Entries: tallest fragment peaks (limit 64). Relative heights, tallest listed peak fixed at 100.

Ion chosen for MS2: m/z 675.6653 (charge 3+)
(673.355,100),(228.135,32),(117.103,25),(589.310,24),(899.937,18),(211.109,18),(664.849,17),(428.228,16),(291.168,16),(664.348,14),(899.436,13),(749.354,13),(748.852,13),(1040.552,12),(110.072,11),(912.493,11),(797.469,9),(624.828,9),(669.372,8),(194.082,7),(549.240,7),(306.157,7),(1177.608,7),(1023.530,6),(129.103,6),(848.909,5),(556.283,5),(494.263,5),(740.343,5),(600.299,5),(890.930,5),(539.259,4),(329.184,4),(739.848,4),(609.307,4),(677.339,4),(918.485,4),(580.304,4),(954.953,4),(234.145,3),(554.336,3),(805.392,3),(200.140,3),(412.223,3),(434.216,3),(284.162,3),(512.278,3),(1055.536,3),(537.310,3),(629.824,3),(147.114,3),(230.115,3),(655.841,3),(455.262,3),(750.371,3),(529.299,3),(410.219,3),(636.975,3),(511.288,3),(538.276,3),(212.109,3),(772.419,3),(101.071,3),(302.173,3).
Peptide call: VQTSLC[Trioxidation]PAHQDKLQHGSK 90%
Formula: C83H137N27O30S; Explained intensity: 86%; Bond coverage: 16 of 17; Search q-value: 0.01; From protein: Semenogelin-1 (SEMG1, P04279); Position in protein: 234-251; Taxon: Homo sapiens
Peak identities: Imm-Q at 101.071, Imm-H at 110.072, y1-H2O+ at 129.103, y1+ at 147.114, a2+ at 200.140, b2-NH3+ at 211.109, b2-NH3+ iso1 at 212.109, b2+ at 228.135, int. QT at 230.115, y2+ at 234.145, int. TSL-H2O at 284.162, y3+ at 291.168, int. TSL at 302.173, int. PAH at 306.157, b3+ at 329.184, y4-H2O+ at 410.219, y4+ at 428.228, int. PAHQ at 434.216, b5-H2O+ at 511.288, b5-NH3+ at 512.278, b5+ at 529.299, y5-H2O+ at 538.276, y5-NH3+ at 539.259, int. PAHQD at 549.240, y5+ at 556.283, y10-H2O++ at 580.304, y10++ at 589.310, y11++ at 624.828, y12-H2O++ at 664.348, y12-H2O++ iso1 at 664.849, y6+ at 669.372, y12++ at 673.355, int. PAHQDK at 677.339, y13-H2O++ at 739.848, y13-NH3++ at 740.343, y13++ at 748.852, y13++ iso1 at 749.354, y7+ at 797.469, y14++ at 805.392, y15++ at 848.909, y16-NH3++ at 890.930, y16++ at 899.436, y16++ iso1 at 899.937, y8+ at 912.493, y17-NH3++ at 954.953, y9-NH3+ at 1023.530, y9+ at 1040.552, y10+ at 1177.608

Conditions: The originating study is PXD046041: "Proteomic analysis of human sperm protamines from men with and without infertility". Sample origin: Homo sapiens. Experimental condition: material: sperm; extract: acid-extracted protamines, gel bands of protamine 1 and 2. The enzyme used for digestion was trypsin. Mass spectrometer used: Orbitrap Fusion Lumos.